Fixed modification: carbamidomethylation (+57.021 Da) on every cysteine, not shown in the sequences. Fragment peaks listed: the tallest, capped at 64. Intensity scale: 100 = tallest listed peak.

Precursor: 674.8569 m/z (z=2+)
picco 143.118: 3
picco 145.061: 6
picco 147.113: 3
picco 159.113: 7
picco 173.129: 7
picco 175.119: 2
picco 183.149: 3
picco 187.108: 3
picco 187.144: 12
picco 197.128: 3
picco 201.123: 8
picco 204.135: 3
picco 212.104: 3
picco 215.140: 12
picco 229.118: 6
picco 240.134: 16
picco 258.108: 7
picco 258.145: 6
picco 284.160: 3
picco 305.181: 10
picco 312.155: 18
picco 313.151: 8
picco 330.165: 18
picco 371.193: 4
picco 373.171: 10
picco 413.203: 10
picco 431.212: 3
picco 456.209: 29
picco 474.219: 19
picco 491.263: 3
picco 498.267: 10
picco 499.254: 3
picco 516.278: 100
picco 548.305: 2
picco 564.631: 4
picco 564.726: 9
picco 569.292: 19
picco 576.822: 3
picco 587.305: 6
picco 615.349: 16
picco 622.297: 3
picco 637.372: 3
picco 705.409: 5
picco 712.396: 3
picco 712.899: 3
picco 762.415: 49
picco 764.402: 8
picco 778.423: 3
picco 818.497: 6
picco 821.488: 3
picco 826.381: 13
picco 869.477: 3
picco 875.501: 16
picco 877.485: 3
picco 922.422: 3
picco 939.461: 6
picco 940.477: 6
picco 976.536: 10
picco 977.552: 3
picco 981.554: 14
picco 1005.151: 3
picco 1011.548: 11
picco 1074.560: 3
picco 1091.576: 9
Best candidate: [Carbamyl]-TLDTIFVPNTGK
Reliability: 99%
Modified residues: carbamylation on the N-terminus | Elemental formula: C60H97N15O20 | Matched intensity: 72% | Measured neutral mass: 1347.699 Da
Explained peaks:
picco 143.118: 3 (?)
picco 145.061: 6 (b_1)
picco 147.113: 3 (y_1)
picco 159.113: 7 (?)
picco 173.129: 7 (?)
picco 175.119: 2 (?)
picco 183.149: 3 (?)
picco 187.108: 3 (y_2-NH3)
picco 187.144: 12 (internal TI-CO)
picco 197.128: 3 (internal VP)
picco 201.123: 8 (internal LD-CO)
picco 204.135: 3 (y_2)
picco 212.104: 3 (internal PN)
picco 215.140: 12 (internal TI)
picco 229.118: 6 (internal LD)
picco 240.134: 16 (b_2-H2O)
picco 258.108: 7 (?)
picco 258.145: 6 (b_2)
picco 284.160: 3 (?)
picco 305.181: 10 (y_3)
picco 312.155: 18 (internal LDT-H2O)
picco 313.151: 8 (internal PNT)
picco 330.165: 18 (internal LDT)
picco 371.193: 4 (?)
picco 373.171: 10 (b_3)
picco 413.203: 10 (?)
picco 431.212: 3 (?)
picco 456.209: 29 (b_4-H2O)
picco 474.219: 19 (b_4)
picco 491.263: 3 (?)
picco 498.267: 10 (y_5-H2O)
picco 499.254: 3 (y_5-NH3)
picco 516.278: 100 (y_5)
picco 548.305: 2 (?)
picco 564.631: 4 (?)
picco 564.726: 9 (?)
picco 569.292: 19 (b_5-H2O)
picco 576.822: 3 (?)
picco 587.305: 6 (b_5)
picco 615.349: 16 (y_6)
picco 622.297: 3 (?)
picco 637.372: 3 (?)
picco 705.409: 5 (?)
picco 712.396: 3 (?)
picco 712.899: 3 (?)
picco 762.415: 49 (y_7)
picco 764.402: 8 (?)
picco 778.423: 3 (?)
picco 818.497: 6 (?)
picco 821.488: 3 (?)
picco 826.381: 13 (?)
picco 869.477: 3 (?)
picco 875.501: 16 (y_8)
picco 877.485: 3 (?)
picco 922.422: 3 (?)
picco 939.461: 6 (?)
picco 940.477: 6 (?)
picco 976.536: 10 (y_9)
picco 977.552: 3 (?)
picco 981.554: 14 (?)
picco 1005.151: 3 (?)
picco 1011.548: 11 (?)
picco 1074.560: 3 (y_10-NH3)
picco 1091.576: 9 (y_10)

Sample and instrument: Source species: Homo sapiens. Conditions of this sample: strain: NB4; material: cells; medium: RPMI-1640; method: label-free nanoLC-MS/MS, Q Exactive, Top10 HCD. The fragments were produced by HCD.